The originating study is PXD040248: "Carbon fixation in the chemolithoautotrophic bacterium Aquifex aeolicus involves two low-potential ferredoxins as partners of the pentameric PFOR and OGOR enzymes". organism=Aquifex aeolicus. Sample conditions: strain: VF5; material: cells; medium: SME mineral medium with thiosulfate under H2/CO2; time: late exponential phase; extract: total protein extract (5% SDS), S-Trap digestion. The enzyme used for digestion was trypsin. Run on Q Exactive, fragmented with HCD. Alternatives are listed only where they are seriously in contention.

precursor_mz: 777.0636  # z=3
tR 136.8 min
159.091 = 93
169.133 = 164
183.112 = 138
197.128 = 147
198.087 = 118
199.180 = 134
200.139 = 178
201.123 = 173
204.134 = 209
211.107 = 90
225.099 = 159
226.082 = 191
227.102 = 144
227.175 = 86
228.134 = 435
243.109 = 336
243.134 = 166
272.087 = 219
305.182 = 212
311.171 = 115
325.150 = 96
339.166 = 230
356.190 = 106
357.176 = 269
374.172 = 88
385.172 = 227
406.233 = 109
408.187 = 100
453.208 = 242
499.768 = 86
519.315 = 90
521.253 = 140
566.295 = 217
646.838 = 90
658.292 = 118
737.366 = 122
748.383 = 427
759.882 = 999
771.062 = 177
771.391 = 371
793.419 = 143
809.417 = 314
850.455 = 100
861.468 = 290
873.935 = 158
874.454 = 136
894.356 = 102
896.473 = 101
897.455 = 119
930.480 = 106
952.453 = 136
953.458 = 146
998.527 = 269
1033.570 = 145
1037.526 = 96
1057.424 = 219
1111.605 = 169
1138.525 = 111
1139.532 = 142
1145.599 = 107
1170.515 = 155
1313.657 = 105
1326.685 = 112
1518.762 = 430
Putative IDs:
  QNLNLEVPEFFHLGGDITTGK - 0.99
PTMs: none
Monoisotopic mass: 2328.1750 Da
Cleavages seen: 15 of 20
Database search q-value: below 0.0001
Protein: CRISPR type III-associated protein domain-containing protein (aq_385, O66706)
Residues whose order the peaks leave open: Q1-N2, P8-E9, G14-D16, G20-K21
Explained peaks:
y14(2+)	759.882
NL internal	228.134
y14	1518.762
y8	748.383
precursor-17(3+)	771.391
b2	243.109
y15(2+)	809.417
y9	861.468
NLE internal	357.176
y10	998.527
b4-17	453.208
b3-17	339.166
b5-17	566.295
y3	305.182
y2	204.134
b2-17	226.082
NL-28 internal	200.139
precursor-18(3+)	771.062
LE internal	243.134
VP-28 internal	169.133
b2-18	225.099
y16(2+)	873.935
VP internal	197.128
PE internal	227.102
b7-18	793.419
y4	406.233
y11	1145.599
b3	356.190
y17(2+)	930.480
b11-18	1313.657
b9	1037.526
y5	519.315
y12(2+)	646.838
PEF internal	374.172
y10(2+)	499.768